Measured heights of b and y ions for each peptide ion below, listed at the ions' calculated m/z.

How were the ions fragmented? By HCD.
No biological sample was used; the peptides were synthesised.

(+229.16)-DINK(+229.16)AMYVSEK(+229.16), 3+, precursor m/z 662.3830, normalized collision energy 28
345.197 29 b1
376.276 33 y1
458.281 8 b2
465.295 26 b4++
500.813 44 b5++
505.318 14 y2
566.333 99 b6++
572.324 5 b3
592.350 68 y3
647.865 100 b7++
691.419 44 y4
697.399 80 b8++
707.412 10 y8++
740.915 19 b9++
764.434 14 y9++
805.437 17 b10++
820.976 26 y10++
854.482 26 y5
985.523 9 y6
1056.560 5 y7

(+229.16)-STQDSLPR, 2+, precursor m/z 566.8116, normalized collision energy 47
175.119 44 y1
272.172 44 y2
317.202 19 b1
385.256 8 y3
418.250 19 b2
472.288 93 y4
546.308 18 b3
587.315 5 y5
661.335 100 b4
715.373 3 y6
748.367 40 b5
816.421 6 y7
861.452 5 b6

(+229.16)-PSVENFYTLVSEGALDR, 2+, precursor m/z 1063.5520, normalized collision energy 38
175.119 100 y1
290.146 7 y2
403.230 5 y3
414.255 56 b2
474.267 5 y4
513.323 31 b3
531.289 66 y5
642.366 38 b4
660.331 6 y6
747.363 21 y7
756.409 39 b5
846.432 13 y8
903.477 33 b6
959.516 9 y9
1060.563 11 y10
1066.541 16 b7
1167.588 16 b8
1223.627 13 y11
1280.672 9 b9
1370.695 8 y12
1379.741 10 b10
1484.738 11 y13
1613.781 8 y14

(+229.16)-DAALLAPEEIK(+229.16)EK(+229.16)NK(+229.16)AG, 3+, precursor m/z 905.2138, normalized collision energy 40
345.197 69 b1
416.234 58 b2
487.271 100 b3
504.334 8 y3
600.355 82 b4
618.377 9 y4
713.440 37 b5
731.471 4 y7++
784.477 21 b6
788.013 2 y8++
852.535 1 y9++
965.582 8 y11++
975.635 5 y5
1001.101 5 y12++
1010.572 2 b8
1057.643 1 y13++
1104.678 4 y6
1114.185 2 y14++
1139.615 2 b9
1252.699 2 b10
1930.158 2 y11

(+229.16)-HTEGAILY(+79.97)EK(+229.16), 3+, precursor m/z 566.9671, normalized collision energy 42
184.118 2 b1++
234.642 4 b2++
299.163 8 b3++
327.674 69 b4++
363.193 30 b5++
367.229 27 b1
376.276 66 y1
431.220 13 y4++
468.277 10 b2
505.318 65 y2
597.319 15 b3
654.341 55 b4
725.378 100 b5
748.348 59 y3
838.462 17 b6
861.432 25 y4
974.516 4 y5

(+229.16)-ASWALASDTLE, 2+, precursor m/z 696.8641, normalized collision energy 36
148.060 14 y1
261.145 22 y2
301.207 14 b1
388.239 6 b2
574.319 17 b3
645.356 100 b4
758.440 84 b5
829.477 48 b6
916.509 11 b7
1031.536 18 b8
1132.584 9 b9

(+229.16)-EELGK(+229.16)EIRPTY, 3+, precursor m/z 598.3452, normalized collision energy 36
182.081 8 y1
283.129 8 y2
359.213 14 b1
380.182 19 y3
488.255 27 b2
508.313 25 b5++
536.283 5 y4
572.834 100 b6++
596.848 9 y8++
601.339 10 b3
629.376 32 b7++
649.367 46 y5
653.390 17 y9++
658.361 5 b4
707.427 5 b8++
717.911 18 y10++
778.409 5 y6
1192.689 2 y8
1257.745 2 b7

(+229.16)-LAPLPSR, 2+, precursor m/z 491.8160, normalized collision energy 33
175.119 57 y1
262.151 2 y2
343.254 56 b1
359.204 12 y3
414.291 75 b2
472.288 2 y4
511.344 9 b3
569.341 54 y5
624.428 100 b4
640.378 54 y6
808.513 24 b6

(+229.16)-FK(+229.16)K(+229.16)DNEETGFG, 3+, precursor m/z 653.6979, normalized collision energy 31
223.108 34 y2
280.129 4 y3
367.752 3 b2++
381.177 7 y4
603.894 69 b4++
660.916 4 b5++
725.437 18 b6++
753.305 6 y7
789.958 49 b7++
791.927 7 y10++
840.482 22 b8++
868.993 100 b9++

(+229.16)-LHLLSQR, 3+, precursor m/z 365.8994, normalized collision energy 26
175.119 19 y1
240.660 40 b2++
252.150 3 y4++
297.202 14 b3++
303.178 5 y2
308.692 3 y5++
343.254 31 b1
353.744 2 b4++
390.210 73 y3
480.313 100 b2
503.294 80 y4
593.397 14 b3
616.378 21 y5
753.437 2 y6